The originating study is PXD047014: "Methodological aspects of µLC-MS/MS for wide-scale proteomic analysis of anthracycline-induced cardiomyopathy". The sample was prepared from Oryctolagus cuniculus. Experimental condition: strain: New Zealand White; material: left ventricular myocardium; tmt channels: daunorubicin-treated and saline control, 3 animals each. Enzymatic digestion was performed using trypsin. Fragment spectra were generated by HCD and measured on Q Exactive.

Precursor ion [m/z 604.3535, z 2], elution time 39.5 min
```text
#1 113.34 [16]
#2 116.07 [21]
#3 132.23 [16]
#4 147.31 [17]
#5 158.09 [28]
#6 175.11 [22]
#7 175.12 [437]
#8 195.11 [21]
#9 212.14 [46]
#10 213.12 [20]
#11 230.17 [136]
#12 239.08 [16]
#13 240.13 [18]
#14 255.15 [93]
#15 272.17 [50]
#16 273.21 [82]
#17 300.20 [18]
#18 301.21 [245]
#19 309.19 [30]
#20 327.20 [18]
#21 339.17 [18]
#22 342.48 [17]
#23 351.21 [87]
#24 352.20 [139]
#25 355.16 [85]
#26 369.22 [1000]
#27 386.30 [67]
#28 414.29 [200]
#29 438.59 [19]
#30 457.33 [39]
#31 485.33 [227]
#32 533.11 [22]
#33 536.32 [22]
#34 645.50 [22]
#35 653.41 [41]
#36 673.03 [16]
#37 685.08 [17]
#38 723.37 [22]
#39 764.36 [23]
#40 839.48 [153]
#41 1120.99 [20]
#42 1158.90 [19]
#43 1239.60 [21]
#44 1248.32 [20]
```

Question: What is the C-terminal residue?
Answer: That is arginine (R).

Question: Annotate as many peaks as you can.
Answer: {"y1 +R": 175.12, "y2 +P": 272.17, "y3 +P": 369.22, "y7": 723.37, "b1 +[TMT6plex]-A": 301.21, "b2 +L": 414.29, "b3 +A": 485.33, "b5 +PA": 653.41, "b7 +AD": 839.48, "y1-NH3": 158.09, "y2-NH3": 255.15, "y3-H2O": 351.21, "y3-NH3": 352.20, "a1": 273.21, "a2": 386.30, "a3": 457.33, "int. PP": 195.11, "int. APA": 240.13, "int. PAAD": 355.16, "cleaved tag": 230.17}

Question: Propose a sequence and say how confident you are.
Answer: [TMT6plex]-ALAPAADPPR
ID confidence: confident, 99%
Alternatives: n/a

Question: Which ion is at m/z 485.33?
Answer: Ion: b3. m/z: 485.33. Corresponds to the first 3 residues (ALA), charge 1+.

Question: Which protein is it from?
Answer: PDZ and LIM domain protein 7 (LMAN2, G1SXK6), residues 94 to 103.

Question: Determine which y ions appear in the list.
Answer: y1, y2, y3 and y7.

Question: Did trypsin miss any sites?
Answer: No missed cleavages.